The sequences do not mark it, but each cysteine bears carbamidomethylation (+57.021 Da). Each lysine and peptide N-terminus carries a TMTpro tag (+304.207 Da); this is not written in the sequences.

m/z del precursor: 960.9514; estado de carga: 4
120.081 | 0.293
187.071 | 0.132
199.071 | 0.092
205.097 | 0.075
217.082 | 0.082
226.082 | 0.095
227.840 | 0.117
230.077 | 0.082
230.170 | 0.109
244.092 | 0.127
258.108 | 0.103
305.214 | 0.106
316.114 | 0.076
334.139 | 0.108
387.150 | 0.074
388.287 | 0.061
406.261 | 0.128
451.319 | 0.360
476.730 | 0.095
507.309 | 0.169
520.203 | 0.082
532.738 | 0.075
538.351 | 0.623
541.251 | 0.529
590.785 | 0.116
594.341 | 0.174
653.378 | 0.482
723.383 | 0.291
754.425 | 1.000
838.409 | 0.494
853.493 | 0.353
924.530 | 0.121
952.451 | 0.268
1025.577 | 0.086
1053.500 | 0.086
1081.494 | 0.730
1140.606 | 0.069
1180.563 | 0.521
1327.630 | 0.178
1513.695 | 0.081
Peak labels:
451.319 y1 +K
538.351 y2 +S
653.378 y3 +D
754.425 y4 +T
853.493 y5 +V
924.530 y6 +A
1025.577 y7 +T
1140.606 y8 +D
406.261 b1 +T
507.309 b2 +T
594.341 b3 +S
723.383 b4 +E
838.409 b5 +D
952.451 b6 +N
1081.494 b7 +E
1180.563 b8 +V
1327.630 b9 +F
1513.695 b11 +GE
1053.500 a7
187.071 internal GE
199.071 internal SE-H2O
205.097 internal FG
217.082 internal SE
226.082 internal NE-H2O
230.077 internal DN
244.092 internal NE
258.108 internal GEA
316.114 internal EAD
334.139 internal FGE
387.150 internal EADA
120.081 imm F
305.214 tag ion
Match: TTSEDNEVFGEADANQNNGTSSQDTAVTDSK
Match probability: 99%
Formula: C143[13C]14H248N40[15N]4O67
Calculated monoisotopic mass: 3839.7703 Da
Mass error: +1.6 ppm
Share of listed intensity explained: 87%
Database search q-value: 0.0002
From protein: Myelin basic protein (MBP, P02686)
Protein positions: 38-68
Order taken from the database: G10-E11, A12-Q23

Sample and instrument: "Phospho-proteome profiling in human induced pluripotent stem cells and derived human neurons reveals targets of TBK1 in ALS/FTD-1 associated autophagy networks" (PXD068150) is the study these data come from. Organism(s): Homo sapiens. Recorded for this sample: method: TMTpro 18-plex, Orbitrap HCD MS2. Peptides were produced with trypsin as the protease. The technique used to fragment the peptides was HCD.